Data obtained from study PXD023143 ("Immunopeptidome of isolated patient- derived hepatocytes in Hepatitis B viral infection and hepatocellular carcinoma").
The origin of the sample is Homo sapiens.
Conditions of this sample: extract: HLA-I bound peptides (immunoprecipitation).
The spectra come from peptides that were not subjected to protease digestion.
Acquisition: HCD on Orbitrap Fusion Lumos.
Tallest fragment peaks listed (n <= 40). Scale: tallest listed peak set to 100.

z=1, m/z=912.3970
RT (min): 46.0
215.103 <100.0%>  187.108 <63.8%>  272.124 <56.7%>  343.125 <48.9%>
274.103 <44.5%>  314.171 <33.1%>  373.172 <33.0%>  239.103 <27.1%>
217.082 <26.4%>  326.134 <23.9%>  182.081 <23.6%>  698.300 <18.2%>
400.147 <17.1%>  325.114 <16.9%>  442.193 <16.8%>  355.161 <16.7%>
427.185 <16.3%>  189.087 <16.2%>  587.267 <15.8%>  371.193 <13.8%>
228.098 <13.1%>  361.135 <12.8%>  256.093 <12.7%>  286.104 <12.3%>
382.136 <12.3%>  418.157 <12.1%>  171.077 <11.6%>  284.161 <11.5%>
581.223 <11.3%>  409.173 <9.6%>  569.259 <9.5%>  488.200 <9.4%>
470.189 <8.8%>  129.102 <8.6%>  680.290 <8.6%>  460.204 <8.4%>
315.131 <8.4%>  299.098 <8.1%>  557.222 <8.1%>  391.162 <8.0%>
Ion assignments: 182.081 [y1 +Y] | 239.103 [y2 +G] | 326.134 [y3 +S] | 427.185 [y4 +T] | 698.300 [y7 +VGD] | 215.103 [b2 +DV] | 314.171 [b3 +V] | 371.193 [b4 +G] | 587.267 [b6 +DT] | 409.173 [y4-18] | 581.223 [y6-18] | 680.290 [y7-18] | 569.259 [b6-18] | 187.108 [a2] | 171.077 [int(TS-18)] | 189.087 [int(TS)] | 217.082 [int(DT)] | 256.093 [int(GDT-18)] | 272.124 [int(VGD)] | 274.103 [int(GDT)] | 361.135 [int(GDTS)] | 373.172 [int(VGDT)]
Suggested sequence: DVVGDTSGY - 0.99
Precursor error: +2.7 ppm; Cleavages seen: 7 of 8; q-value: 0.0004; Protein match: Annexin A5 (ANXA5, P08758); Species: Homo sapiens